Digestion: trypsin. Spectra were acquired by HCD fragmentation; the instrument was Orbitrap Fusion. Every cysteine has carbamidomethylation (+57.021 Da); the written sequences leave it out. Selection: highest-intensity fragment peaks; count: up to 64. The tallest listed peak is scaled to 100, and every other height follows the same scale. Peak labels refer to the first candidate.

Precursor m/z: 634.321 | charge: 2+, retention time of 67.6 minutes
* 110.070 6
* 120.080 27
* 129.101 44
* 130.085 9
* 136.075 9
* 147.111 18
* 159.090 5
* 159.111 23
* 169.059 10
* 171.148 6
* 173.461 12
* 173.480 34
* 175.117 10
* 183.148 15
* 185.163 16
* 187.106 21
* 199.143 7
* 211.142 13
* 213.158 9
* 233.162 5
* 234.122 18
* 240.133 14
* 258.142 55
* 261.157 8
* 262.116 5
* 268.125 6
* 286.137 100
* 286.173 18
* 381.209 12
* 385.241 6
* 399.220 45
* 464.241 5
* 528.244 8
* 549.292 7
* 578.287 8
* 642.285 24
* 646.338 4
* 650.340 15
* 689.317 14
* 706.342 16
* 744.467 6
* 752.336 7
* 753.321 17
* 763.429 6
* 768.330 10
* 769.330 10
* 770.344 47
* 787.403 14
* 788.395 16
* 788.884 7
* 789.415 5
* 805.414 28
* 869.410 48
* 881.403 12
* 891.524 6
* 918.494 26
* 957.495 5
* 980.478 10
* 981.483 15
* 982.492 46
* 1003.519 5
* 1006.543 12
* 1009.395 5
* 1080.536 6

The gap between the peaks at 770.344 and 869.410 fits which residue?
Taking the difference yields 99.066, in agreement with valine (V), residue mass 99.068.

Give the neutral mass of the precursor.
Computed: 1266.627 Da. Method: (m/z − 1.00728) × 2.

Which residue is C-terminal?
It is lysine (K).

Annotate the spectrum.
147.111 -> y1, 381.209 -> y3, 528.244 -> y4, 642.285 -> y5, 770.344 -> y6, 869.410 -> y7, 982.492 -> y8, 286.137 -> b3, 399.220 -> b4, 129.101 -> y1-18, 130.085 -> y1-17, 578.287 -> y5-64, 706.342 -> y6-64, 752.336 -> y6-18, 753.321 -> y6-17, 805.414 -> y7-64, 918.494 -> y8-64, 169.059 -> b2-18, 268.125 -> b3-18, 258.142 -> a3, 185.163 -> int. VL-28, 213.158 -> int. VL, 120.080 -> F immonium

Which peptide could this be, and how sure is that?
[+42.0106]-SGVLVQNM[+15.9949]SFK
P(correct): 99%
Likely also present: SVVVLFNNDMK (2+, m/z 633.33): 187.106 -> b2, 286.173 -> b3, 385.241 -> b4, 768.330 -> y6, 980.478 -> y8